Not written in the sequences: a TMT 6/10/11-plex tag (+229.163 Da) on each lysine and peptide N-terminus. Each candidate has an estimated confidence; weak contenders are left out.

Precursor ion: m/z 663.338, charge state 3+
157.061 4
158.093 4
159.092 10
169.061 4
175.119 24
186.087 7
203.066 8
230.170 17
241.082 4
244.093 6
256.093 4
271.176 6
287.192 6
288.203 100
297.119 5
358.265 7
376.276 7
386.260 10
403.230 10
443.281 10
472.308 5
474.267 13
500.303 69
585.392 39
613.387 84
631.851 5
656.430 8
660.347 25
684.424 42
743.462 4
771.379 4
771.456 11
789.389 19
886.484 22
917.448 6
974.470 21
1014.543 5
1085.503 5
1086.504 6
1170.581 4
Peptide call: GVGGLASDQGQEWADIR
Match probability: 99%
Monoisotopic mass: 1986.9962 Da; Matched intensity: 94%; Bonds covered: 16 of 16; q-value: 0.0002; Source protein: Probable cytochrome P450 12b2, mitochondrial (Cyp12b2, Q9V8M2); Location: 147-163; Taxon: Drosophila melanogaster; Stretches of unproven order: none
Fragment matches: 158.09 -> y1-NH3, 159.09 -> immonium W, 175.12 -> y1, 186.09 -> internal-QG, 203.07 -> internal-SD, 230.17 -> whole tag, 244.09 -> internal-DQ, 271.18 -> y2-NH3, 287.19 -> b1, 288.20 -> y2, 358.27 -> a2, 386.26 -> b2, 403.23 -> y3, 443.28 -> b3, 472.31 -> a4, 474.27 -> y4, 500.30 -> b4, 585.39 -> a5, 613.39 -> b5, 656.43 -> a6, 660.35 -> y5, 684.42 -> b6, 743.46 -> a7, 771.38 -> y6-H2O, 771.46 -> b7, 789.39 -> y6, 886.48 -> b8, 917.45 -> y7, 974.47 -> y8, 1014.54 -> b9, 1085.50 -> y9-NH3, 1086.50 -> y9-NH3 isotope

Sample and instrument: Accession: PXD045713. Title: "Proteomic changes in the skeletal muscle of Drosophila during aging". The sample was taken from Drosophila melanogaster. The sample: run type: fraction series; strain: w1118; material: thorax (skeletal muscle), male; mixed conditions: age 1 week and 8 weeks; fraction: 9. Enzyme: trypsin. The fragmentation method was HCD, and the measurements were made on Orbitrap Fusion.